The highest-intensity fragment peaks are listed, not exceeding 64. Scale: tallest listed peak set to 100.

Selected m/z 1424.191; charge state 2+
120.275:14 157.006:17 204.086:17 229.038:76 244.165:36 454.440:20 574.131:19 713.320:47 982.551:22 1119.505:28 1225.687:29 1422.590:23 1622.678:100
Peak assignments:
y2 244.165
b6 713.320
b10 1119.505
y11 1225.687
b13 1422.590
b15 1622.678
Possible peptides:
* [+42.0106]-AEGERQPPPDSSEEAPPATQNFIIPK | possible

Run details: The sample originates from Homo sapiens. Recorded for this sample: material: frontal cortex; clinical group: Alzheimer's disease. Digestion enzyme: Lys-N. The mass spectrometer used was Orbitrap Eclipse, with HCD as the fragmentation method.